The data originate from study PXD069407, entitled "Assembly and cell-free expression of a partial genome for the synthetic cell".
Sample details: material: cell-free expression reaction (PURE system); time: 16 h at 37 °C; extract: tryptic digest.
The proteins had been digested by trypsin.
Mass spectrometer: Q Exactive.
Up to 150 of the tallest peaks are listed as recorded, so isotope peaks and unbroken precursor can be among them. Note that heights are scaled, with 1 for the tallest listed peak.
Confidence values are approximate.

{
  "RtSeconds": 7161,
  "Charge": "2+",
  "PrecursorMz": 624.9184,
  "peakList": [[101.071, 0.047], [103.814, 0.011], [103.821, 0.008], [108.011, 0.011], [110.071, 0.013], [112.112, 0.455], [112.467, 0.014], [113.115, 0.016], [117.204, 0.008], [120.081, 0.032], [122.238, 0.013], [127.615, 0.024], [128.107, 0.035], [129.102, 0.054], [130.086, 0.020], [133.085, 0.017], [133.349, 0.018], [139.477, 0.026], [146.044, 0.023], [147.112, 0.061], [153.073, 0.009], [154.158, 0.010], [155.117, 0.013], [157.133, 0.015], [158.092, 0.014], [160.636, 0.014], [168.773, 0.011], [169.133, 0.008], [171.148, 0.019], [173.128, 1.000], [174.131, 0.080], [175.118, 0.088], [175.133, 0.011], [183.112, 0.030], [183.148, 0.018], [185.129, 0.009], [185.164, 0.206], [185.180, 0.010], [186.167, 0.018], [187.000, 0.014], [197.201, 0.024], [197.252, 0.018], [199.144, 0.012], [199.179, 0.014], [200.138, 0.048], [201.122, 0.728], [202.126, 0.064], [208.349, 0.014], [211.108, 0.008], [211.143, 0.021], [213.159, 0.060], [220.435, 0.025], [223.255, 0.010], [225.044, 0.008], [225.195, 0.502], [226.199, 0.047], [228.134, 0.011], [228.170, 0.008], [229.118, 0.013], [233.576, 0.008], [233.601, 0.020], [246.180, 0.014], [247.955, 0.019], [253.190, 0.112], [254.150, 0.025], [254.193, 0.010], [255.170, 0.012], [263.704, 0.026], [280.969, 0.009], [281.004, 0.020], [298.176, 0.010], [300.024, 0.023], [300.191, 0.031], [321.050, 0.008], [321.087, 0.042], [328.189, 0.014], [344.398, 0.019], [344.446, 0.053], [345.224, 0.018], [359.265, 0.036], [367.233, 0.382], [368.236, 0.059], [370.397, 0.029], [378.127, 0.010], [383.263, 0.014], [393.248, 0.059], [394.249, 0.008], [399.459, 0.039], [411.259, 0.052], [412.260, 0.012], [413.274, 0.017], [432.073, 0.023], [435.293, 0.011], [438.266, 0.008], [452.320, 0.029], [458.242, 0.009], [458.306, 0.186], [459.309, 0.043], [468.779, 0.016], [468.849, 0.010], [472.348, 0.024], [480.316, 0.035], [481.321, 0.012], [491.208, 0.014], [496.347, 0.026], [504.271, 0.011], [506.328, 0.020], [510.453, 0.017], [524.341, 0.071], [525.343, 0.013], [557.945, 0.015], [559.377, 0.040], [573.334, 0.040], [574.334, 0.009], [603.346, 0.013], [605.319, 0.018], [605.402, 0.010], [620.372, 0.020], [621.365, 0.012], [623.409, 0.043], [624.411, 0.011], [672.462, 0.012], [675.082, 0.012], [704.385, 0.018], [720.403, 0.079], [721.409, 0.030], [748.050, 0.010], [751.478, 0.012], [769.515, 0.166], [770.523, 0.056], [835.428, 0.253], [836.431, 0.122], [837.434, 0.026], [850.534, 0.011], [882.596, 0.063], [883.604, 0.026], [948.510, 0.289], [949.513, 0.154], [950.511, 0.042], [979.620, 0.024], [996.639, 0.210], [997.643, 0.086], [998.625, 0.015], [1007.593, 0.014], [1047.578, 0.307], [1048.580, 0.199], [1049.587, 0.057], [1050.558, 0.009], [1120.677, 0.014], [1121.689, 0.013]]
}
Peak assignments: 225.20 -> a(2), 112.11 -> a(1), 367.23 -> b(3), 996.64 -> y(9), 769.52 -> y(7), 253.19 -> b(2), 997.64 -> y(9) isotope, 524.34 -> int. PLSIL, 882.60 -> y(8), 147.11 -> y(1), 368.24 -> b(3) isotope, 770.52 -> y(7) isotope, 129.10 -> y(1)-H2O, 411.26 -> int. LPLS, 226.20 -> a(2) isotope, 623.41 -> int. PLSILV, 559.38 -> y(5), 359.27 -> y(3), 480.32 -> b(4), 452.32 -> a(4), 883.60 -> y(8) isotope, 472.35 -> y(4), 979.62 -> y(9)-NH3, 130.09 -> y(1)-NH3, 413.27 -> int. SILV, 113.12 -> a(1) isotope, 246.18 -> y(2), 525.34 -> int. PLSIL isotope, 672.46 -> y(6), 412.26 -> int. LPLS isotope, 481.32 -> b(4) isotope, 624.41 -> int. PLSILV isotope, 254.19 -> b(2) isotope, 298.18 -> int. PLS, 438.27 -> int. LNLP, 228.17 -> y(2)-H2O
Proposed peptide: [+26.0157]-LLNLPLSILVK [0.90]
Calculated monoisotopic mass: 1247.8217 Da; Error: +0.4 ppm; Intensity explained: 33%; Bonds covered: 9 of 10; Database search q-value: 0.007; Precursor neutral mass: 1247.822 Da; Residues whose order the peaks leave open: L1-L2